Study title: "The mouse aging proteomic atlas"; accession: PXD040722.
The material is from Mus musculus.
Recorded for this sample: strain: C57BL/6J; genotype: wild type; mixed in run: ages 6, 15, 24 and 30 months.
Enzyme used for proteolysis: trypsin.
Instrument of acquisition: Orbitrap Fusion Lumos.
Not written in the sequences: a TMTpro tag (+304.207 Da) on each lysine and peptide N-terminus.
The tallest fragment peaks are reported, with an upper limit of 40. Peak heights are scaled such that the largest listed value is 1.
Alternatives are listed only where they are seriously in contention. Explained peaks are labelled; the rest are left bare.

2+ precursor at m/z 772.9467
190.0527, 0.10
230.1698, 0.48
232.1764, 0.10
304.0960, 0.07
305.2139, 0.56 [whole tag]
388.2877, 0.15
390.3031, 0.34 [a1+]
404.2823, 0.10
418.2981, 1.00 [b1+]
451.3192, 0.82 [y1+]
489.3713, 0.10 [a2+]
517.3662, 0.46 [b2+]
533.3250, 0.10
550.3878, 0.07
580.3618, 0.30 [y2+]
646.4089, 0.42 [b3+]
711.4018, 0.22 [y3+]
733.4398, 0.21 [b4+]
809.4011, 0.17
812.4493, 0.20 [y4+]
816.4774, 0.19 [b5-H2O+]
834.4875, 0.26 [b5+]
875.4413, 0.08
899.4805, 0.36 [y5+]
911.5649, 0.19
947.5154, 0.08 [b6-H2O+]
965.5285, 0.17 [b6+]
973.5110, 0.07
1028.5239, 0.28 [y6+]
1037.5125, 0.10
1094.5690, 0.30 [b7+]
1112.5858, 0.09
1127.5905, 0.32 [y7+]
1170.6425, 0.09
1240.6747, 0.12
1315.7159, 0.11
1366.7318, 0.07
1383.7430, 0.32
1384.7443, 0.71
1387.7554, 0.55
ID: LVESTMEK, probability 99%
Modified residues: only the fixed ones | Calculated monoisotopic mass: 1543.8777 Da | Precursor error: +0.8 ppm | Matched intensity: 63% | Cleavages seen: 7 of 7 | From protein: Gasdermin-A (Gsdma, Q9EST1) | Location: 366-373 | Taxon: Mus musculus | Observed mass: 1543.879 Da | Order not fixed by the main ion series: none